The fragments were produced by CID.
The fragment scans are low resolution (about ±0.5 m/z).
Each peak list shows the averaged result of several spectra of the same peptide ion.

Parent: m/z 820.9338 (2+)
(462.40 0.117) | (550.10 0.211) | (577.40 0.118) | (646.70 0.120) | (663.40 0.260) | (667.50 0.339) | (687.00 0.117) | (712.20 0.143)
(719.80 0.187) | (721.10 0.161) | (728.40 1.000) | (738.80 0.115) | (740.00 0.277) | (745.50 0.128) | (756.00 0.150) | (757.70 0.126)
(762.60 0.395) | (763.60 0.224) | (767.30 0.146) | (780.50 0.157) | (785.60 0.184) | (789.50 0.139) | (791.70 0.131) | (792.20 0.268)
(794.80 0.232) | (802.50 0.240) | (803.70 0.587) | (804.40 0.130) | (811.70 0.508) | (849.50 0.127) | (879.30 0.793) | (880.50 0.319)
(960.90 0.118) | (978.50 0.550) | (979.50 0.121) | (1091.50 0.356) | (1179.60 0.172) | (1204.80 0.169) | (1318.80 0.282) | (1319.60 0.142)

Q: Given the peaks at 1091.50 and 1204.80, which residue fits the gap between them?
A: Delta = 113.30; match: leucine or isoleucine (L/I) (residue mass 113.08).

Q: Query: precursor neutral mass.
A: That works out to 1639.853 Da: (m/z − 1.00728) × 2.

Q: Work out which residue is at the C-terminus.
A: Residue: lysine (K).

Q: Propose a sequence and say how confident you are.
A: NAHNLLVSGSADTTLK
Match confidence: 99%

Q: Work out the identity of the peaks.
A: 462.40 [y4]; 577.40 [y5]; 792.20 [y8]; 879.30 [y9]; 978.50 [y10]; 1091.50 [y11]; 1204.80 [y12]; 1318.80 [y13]; 728.40 [y14²⁺]; 550.10 [b5]; 663.40 [b6]; 762.60 [b7]; 849.50 [b8]; 1179.60 [b12]; 745.50 [b7-NH3]; 811.70 [precursor-H2O²⁺]; 763.60 [b7+i]; 979.50 [y10+i]

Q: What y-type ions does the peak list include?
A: y4, y5, y8, y9, y10, y11, y12, y13 and y14.